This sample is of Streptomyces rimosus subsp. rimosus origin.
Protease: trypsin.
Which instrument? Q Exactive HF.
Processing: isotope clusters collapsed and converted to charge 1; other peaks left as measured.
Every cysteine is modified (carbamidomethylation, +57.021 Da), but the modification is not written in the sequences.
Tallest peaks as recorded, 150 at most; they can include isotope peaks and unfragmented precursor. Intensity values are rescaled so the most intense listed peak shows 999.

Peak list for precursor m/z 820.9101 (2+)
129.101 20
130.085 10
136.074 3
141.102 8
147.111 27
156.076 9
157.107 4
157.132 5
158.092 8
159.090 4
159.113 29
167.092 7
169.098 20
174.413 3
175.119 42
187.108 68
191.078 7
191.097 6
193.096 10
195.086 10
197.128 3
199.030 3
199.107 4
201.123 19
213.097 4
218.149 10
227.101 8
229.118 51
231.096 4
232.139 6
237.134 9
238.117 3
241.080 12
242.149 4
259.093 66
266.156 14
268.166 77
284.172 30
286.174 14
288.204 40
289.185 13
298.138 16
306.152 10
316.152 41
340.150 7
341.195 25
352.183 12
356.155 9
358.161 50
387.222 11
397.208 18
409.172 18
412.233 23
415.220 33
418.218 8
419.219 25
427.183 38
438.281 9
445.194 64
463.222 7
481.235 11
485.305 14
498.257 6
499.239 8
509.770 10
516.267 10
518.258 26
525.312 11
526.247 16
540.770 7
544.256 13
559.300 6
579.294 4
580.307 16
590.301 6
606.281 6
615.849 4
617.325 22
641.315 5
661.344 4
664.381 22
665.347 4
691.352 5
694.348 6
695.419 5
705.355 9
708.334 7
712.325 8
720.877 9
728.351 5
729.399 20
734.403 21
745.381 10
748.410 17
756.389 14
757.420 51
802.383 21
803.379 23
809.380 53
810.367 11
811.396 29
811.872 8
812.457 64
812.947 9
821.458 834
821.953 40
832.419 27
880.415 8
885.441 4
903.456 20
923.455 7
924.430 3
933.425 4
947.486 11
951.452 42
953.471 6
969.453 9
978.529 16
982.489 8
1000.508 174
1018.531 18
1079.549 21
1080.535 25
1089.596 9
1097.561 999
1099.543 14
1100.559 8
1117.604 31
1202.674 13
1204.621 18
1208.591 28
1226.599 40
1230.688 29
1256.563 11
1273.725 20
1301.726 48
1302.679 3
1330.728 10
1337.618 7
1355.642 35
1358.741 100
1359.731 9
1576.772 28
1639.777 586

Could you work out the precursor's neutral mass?
1639.806 Da; that is (m/z − 1.00728) times 2.

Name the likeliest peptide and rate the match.
VSVEEPPASQVNDAAK
Estimated probability: 0.99

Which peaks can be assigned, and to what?
129.101 (y1-H2O); 130.085 (y1-NH3); 147.111 (y1); 159.113 (a2); 169.098 (b2-H2O); 187.108 (b2); 199.107 (internal EP-CO); 201.123 (y2-NH3); 218.149 (y2); 227.101 (internal EP); 229.118 (internal VE); 231.096 (internal EE-CO); 241.080 (internal EE-H2O); 259.093 (internal EE); 268.166 (b3-H2O); 286.174 (b3); 289.185 (y3); 298.138 (internal SVE-H2O); 316.152 (internal SVE); 340.150 (internal VEE-H2O); 358.161 (internal VEE); 387.222 (a4); 397.208 (b4-H2O); 415.220 (b4); 445.194 (internal SVEE); 516.267 (a5); 518.258 (y5); 526.247 (b5-H2O); 540.770 (y11-NH3 2+); 544.256 (b5); 580.307 (internal PPASQV); 617.325 (y6); 641.315 (b6); 728.351 (y7-NH3); 745.381 (y7); 832.419 (y8); 885.441 (y9-H2O); 903.456 (y9); 982.489 (y10-H2O); 1000.508 (y10); 1079.549 (y11-H2O); 1080.535 (y11-NH3); 1097.561 (y11); 1208.591 (y12-H2O); 1226.599 (y12); 1337.618 (y13-H2O); 1355.642 (y13)

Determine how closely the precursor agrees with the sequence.
The calculated m/z comes out at 820.9099, for an error of +0.2 ppm.

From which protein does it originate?
Lipoprotein (SRIMR7_22240, A0ABY3Z433), residues 258 to 273.

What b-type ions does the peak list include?
b2, b3, b4, b5 and b6.